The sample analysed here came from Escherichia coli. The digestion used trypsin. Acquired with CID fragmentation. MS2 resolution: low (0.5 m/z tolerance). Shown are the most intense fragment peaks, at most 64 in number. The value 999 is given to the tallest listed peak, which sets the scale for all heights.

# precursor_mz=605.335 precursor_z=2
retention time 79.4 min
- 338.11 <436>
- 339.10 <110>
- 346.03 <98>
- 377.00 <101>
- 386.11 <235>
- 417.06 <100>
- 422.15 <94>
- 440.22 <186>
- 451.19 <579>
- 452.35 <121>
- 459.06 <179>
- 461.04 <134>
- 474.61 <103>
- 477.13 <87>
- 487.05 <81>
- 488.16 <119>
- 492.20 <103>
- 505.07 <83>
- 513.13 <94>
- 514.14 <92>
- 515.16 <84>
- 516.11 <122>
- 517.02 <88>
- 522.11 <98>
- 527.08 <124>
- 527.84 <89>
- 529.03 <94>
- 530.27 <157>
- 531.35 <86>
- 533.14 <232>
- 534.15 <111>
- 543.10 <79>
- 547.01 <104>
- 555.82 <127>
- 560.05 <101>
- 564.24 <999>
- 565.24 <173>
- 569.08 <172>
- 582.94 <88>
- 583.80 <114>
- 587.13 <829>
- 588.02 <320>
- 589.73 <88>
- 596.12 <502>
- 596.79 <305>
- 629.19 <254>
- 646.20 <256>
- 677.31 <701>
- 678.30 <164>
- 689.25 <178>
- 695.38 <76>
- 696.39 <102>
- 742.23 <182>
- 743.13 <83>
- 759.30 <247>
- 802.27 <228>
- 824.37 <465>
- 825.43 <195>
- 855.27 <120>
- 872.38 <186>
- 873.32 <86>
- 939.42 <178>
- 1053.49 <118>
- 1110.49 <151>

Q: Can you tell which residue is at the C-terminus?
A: Residue: arginine (R).

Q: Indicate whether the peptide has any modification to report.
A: No modification to report.

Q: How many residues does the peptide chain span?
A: The peptide is 10 residues long.

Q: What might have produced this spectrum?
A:
* VGNDFIIIYR: almost certain, 99%

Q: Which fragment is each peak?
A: 338.11 y2+, 386.11 b4+, 451.19 y3+, 452.35 y3+ isotope, 516.11 b5-NH3+, 533.14 b5+, 534.15 b5+ isotope, 555.82 y9++, 564.24 y4+, 565.24 y4+ isotope, 596.12 prec-H2O++, 629.19 b6-NH3+, 646.20 b6+, 677.31 y5+, 678.30 y5+ isotope, 742.23 b7-NH3+, 743.13 b7-NH3+ isotope, 759.30 b7+, 824.37 y6+, 825.43 y6+ isotope, 872.38 b8+, 873.32 b8+ isotope, 939.42 y7+, 1053.49 y8+, 1110.49 y9+

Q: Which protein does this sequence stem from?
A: 2,4-dienoyl-CoA reductase [(2E)-enoyl-CoA-producing] (fadH, P42593), residues 206 to 215.

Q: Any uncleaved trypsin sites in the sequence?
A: Count: 0.

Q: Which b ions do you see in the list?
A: b4, b5, b6, b7 and b8.